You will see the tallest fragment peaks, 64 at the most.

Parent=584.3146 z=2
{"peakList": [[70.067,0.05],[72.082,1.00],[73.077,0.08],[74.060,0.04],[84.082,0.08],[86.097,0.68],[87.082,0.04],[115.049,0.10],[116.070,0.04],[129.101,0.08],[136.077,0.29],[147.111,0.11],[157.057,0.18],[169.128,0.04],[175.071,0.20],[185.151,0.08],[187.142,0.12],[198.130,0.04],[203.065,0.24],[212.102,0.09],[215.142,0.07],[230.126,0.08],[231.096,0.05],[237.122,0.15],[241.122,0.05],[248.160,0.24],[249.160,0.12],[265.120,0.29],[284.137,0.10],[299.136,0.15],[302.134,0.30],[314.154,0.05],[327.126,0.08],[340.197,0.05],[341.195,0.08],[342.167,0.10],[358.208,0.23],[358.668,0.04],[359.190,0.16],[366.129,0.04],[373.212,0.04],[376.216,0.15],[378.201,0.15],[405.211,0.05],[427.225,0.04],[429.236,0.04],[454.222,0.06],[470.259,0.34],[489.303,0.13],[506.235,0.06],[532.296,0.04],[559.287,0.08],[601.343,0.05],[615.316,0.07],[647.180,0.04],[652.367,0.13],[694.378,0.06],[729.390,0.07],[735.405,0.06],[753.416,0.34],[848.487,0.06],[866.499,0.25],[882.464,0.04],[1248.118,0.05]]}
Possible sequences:
* SDVLTYIQTK, probability 99%
Mods: none
Formula: C52H86N12O18
Calculated mass: 1166.6183 Da
Matched intensity: 67%
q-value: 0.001
Source protein: Dihydrolipoamide acetyltransferase component of pyruvate dehydrogenase complex (551631, A0A7M7R8J0)
Location: 348-357
Observed mass: 1166.615 Da
Residues the ladder does not order: S1-D2
Peaks accounted for:
mz,ion
72.082,immonium V
74.060,immonium T
84.082,immonium K-NH3
86.097,immonium L/I
129.101,y1-H2O
136.077,immonium Y
147.111,y1
175.071,a2
187.142,internal LT-CO
203.065,b2
215.142,internal LT
237.122,internal TY-CO
248.160,y2
265.120,internal TY
302.134,b3
358.208,y3-H2O
359.190,y3-NH3
376.216,y3
378.201,internal LTY
405.211,internal YIQ
429.236,internal DVLT
489.303,y4
652.367,y5
735.405,y6-H2O
753.416,y6
848.487,y7-H2O
866.499,y7

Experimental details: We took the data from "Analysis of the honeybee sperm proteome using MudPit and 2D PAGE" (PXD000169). Species sampled: Apis mellifera. Sample conditions: material: sperm; time: adult male, 2-3 weeks after emergence; method: MudPIT, strong cation exchange then C18, Agilent QTOF. Protease: trypsin.